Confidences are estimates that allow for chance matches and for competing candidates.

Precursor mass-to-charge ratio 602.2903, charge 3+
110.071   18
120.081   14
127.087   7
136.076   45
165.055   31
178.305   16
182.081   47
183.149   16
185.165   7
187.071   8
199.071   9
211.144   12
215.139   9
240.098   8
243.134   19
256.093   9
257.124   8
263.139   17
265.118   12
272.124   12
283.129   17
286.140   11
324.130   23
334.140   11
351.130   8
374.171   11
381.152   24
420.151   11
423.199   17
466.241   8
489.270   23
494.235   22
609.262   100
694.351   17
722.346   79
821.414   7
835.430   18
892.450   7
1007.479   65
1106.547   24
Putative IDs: {"DAHGIDILGDVIESSTY": "very strong"}
Modifications: none
Elemental formula: C78H121N19O30
Calculated monoisotopic mass: 1803.8527 Da
Error: -2.0 ppm
Explained intensity: 73%
Bonds covered: 12 of 16
Specificity: one end was not made by the enzyme
Order not shown by the fragments: D1-A2, I12-S15
Ion assignments: y1+ 182.081 | y2+ 283.129 | b2+ 187.071 | b3+ 324.130 | b4+ 381.152 | b5+ 494.235 | b6+ 609.262 | b7+ 722.346 | b8+ 835.430 | b9+ 892.450 | b10+ 1007.479 | b11+ 1106.547 | y2-H2O+ 265.118 | a5+ 466.241 | a7+ 694.351 | internal-IE-CO 215.139 | internal-IE 243.134 | internal-GDV 272.124 | internal-GID 286.140 | internal-HGID 423.199 | Imm-H 110.071 | Imm-Y 136.076

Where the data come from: Organism of origin: Scylla paramamosain. The peptides come from proteins digested with trypsin. Instrument = Orbitrap Fusion Lumos; fragmentation = HCD.